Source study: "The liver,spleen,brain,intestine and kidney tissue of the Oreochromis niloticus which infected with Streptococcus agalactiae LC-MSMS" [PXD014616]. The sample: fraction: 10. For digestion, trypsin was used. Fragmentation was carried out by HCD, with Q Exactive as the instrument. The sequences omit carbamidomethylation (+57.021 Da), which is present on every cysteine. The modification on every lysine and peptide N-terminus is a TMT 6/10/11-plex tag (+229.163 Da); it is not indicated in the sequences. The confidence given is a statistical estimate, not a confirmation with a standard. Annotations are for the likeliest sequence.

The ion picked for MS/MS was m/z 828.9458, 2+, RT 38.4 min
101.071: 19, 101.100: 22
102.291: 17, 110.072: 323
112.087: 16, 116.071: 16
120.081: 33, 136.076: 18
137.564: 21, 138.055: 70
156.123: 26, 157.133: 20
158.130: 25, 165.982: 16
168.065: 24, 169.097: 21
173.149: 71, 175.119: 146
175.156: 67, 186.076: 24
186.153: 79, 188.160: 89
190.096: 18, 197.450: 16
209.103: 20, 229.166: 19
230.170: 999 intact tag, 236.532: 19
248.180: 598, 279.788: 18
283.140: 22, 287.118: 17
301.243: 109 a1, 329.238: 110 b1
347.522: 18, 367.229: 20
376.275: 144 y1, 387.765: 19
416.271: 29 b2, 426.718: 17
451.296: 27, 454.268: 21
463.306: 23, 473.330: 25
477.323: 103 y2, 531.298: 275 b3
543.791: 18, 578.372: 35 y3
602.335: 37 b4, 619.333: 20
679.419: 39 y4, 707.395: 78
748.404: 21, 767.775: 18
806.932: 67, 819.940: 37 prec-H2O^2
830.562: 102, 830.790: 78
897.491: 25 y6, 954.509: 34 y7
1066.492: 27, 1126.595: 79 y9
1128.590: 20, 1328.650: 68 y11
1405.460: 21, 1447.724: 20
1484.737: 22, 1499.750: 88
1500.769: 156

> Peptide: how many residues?
Its length is 12 residues.

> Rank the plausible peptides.
1. VSDATGSMTTTK: very strong

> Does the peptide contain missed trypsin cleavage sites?
None were missed.

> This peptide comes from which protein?
Macrophage-capping protein (CAPG, A0A669BKC4), residues 266 to 277.

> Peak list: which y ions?
y1, y2, y3, y4, y6, y7, y9 and y11.